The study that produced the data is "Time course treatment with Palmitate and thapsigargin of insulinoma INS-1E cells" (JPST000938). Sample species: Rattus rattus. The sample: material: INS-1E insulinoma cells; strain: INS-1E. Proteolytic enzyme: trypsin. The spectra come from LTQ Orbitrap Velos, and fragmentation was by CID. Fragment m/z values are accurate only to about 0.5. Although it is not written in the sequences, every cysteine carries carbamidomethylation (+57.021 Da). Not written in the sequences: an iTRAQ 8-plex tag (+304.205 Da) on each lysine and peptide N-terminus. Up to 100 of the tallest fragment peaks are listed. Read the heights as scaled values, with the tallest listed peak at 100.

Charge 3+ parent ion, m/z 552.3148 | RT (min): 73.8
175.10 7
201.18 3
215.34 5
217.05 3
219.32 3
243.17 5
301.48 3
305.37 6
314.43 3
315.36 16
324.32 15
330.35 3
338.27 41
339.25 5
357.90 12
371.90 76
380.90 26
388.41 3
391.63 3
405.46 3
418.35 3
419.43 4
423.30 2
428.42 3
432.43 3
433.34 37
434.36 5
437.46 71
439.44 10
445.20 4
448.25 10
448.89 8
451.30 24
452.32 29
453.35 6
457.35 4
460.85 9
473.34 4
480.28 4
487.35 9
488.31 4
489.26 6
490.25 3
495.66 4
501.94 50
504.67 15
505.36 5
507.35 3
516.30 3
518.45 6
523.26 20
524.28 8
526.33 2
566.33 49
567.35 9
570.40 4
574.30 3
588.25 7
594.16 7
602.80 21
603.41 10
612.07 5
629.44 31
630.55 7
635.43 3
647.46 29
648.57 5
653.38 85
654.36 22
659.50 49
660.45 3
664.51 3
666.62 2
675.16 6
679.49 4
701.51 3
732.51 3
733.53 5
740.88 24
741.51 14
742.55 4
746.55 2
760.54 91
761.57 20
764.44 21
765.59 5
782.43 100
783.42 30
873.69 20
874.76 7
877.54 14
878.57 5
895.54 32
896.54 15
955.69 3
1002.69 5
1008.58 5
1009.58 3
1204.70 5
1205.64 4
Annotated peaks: y_1 = 175.10 | y_2 = 338.27 | y_3 = 451.30 | y_4 = 566.33 | y_5 = 653.38 | y_6 = 782.43 | y_7 = 895.54 | y_7++ = 448.25 | y_8 = 1008.58 | y_8++ = 504.67 | y_10++ = 612.07 | b_1 = 433.34 | b_3 = 647.46 | b_3++ = 324.32 | b_4 = 760.54 | b_4++ = 380.90 | b_5 = 873.69 | b_5++ = 437.46 | b_6 = 1002.69 | b_6++ = 501.94 | b_8 = 1204.70 | b_9++ = 659.50 | b_10++ = 740.88 | y_6-H2O = 764.44 | y_7-H2O = 877.54 | y_7-H2O++ = 439.44 | b_3-H2O = 629.44 | a_2 = 518.45 | b_8++ or y_10-H2O++ = 602.80 | y_4 isotope = 567.35 | b_3-H2O isotope = 630.55 | b_3 isotope = 648.57 | y_5 isotope = 654.36 | b_4 isotope = 761.57 | y_6-H2O isotope = 765.59 | y_6 isotope = 783.42 | b_5 isotope = 874.76 | y_7-H2O isotope = 878.57 | y_7 isotope = 896.54 | y_8 isotope = 1009.58 | b_8 isotope = 1205.64
Best hit: QLTLLESDLYR, 99%
Formula: C67[13C]7H123N18[15N]O23
Error: -1.1 ppm
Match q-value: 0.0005
Precursor neutral mass: 1653.923 Da
Order not shown by the fragments: L2-T3